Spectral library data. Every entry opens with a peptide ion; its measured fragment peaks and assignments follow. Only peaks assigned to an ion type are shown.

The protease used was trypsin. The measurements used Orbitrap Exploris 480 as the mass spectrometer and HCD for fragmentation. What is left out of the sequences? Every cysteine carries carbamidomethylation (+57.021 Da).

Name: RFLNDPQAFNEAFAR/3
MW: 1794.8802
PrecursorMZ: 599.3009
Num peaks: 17
120.080 100 imm. F
175.118 48 y1
393.220 9 y3
464.259 20 y4
531.301 12 b4
593.299 15 y5
629.302 12 b5-NH3
646.325 89 b5
707.342 30 y6
743.373 11 b6
837.386 7 y7-NH3
854.408 28 y7
871.437 13 b7
914.482 8 a8
925.445 38 y8
942.476 14 b8
1036.482 8 y9-NH3
Probability: 0.99

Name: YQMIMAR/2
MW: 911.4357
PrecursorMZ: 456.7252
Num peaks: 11
136.075 100 imm. Y
158.092 10 y1-NH3
175.119 42 y1
275.104 4 b2-NH3
292.128 10 b2
360.170 5 y3-NH3
377.195 7 y3
490.281 13 y4
621.319 38 y5
732.352 13 y6-NH3
749.380 10 y6
Probability: 0.99

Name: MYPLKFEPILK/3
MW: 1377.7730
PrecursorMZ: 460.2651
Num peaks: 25
120.080 80 imm. F
129.101 82 y1-H2O
130.085 18 y1-NH3
136.074 64 imm. Y
147.111 28 y1
183.148 56 int(PL-CO)
187.142 5 y3(2+)
211.142 26 int(PL)
242.184 11 y2-H2O
260.195 24 y2
267.114 100 a2
277.116 5 int(FE)
295.108 10 b2
324.224 5 int(PIL)
362.227 6 y9(3+)
437.770 7 y7(2+)
470.330 25 y4
494.308 7 y8(2+)
542.838 17 y9(2+)
599.368 6 y5
615.344 13 int(PLKFE)
728.429 8 y6-H2O
746.440 25 y6
874.533 28 y7
987.622 13 y8
Probability: 0.99